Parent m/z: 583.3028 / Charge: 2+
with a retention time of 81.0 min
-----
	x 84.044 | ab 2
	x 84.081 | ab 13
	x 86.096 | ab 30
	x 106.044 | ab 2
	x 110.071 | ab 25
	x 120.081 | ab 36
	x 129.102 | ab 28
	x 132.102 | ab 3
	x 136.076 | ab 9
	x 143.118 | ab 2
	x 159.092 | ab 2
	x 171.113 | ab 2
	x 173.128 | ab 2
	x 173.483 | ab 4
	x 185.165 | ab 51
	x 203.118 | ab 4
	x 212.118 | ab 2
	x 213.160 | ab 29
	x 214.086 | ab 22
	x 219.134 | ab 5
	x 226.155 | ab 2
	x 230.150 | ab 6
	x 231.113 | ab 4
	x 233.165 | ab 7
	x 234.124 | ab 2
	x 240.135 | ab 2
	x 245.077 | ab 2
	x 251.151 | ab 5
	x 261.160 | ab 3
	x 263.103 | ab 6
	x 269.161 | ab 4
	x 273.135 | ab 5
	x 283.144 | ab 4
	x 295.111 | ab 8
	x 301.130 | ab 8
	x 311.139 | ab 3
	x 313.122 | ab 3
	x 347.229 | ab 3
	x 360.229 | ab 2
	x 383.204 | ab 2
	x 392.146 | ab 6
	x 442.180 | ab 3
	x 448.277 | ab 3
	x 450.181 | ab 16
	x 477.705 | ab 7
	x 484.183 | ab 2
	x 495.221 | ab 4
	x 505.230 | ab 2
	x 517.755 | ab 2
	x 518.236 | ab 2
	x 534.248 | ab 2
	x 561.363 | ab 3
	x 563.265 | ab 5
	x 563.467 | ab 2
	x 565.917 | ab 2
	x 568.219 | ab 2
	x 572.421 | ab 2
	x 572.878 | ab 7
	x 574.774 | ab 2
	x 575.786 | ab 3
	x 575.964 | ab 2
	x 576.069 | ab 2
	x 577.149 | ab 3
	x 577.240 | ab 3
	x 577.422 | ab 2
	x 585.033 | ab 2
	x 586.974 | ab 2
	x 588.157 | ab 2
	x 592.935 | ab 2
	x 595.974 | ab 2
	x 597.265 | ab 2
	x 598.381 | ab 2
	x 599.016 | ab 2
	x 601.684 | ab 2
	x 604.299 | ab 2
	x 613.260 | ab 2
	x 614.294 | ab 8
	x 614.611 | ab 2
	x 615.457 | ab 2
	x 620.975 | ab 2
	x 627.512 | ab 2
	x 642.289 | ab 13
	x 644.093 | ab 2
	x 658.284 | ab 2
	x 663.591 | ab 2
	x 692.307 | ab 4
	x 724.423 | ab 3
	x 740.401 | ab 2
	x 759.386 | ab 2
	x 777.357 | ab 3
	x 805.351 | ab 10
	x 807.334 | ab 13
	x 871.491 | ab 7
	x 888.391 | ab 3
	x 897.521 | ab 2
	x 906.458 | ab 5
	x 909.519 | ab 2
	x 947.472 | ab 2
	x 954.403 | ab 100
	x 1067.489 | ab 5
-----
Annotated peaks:
y1	132.102
y2	219.134
y3	347.229
y4	448.277
y5	561.363
y6	724.423
y7	871.491
b2	295.111
b3	442.180
b7	947.472
b8 2+	517.755
b2-CH4SO	231.113
K-NH3 immonium	84.081
L/I immonium	86.096
F immonium	120.081
Y immonium	136.076
Best match: FM(+15.99)FYLTKSL
Conf.: very strong, 99%
Modifications: oxidation on M2
Elemental formula: C57H84N10O14S
Calculated monoisotopic mass: 1164.5889 Da
Mass error: +1.8 ppm
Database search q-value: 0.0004
Taxon: Homo sapiens
Neutral mass: 1164.591 Da
Residues the ladder does not order: F1-M2
Looks chimeric with: VIFDEIHYM (2+, m/z 583.78): b2 213.160, y2 313.122, b3 360.229, y3 450.181, y4 563.265, b5 604.299, y5 692.307, y6 807.334, y7 954.403, y8 1067.489

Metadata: The sample derives from Homo sapiens. Experimental condition: run type: fraction series; strain: SK-N-MC expressing HLA-A*02:01; material: cells; health: Ewing sarcoma; treatment: interferon gamma; dose: 100 IU/mL; time: 24 h; extract: HLA class I peptides (bb7.2 immunoprecipitation); fraction: 7. Which protease was used? None; the peptides were measured undigested. Acquisition: HCD on Orbitrap Fusion.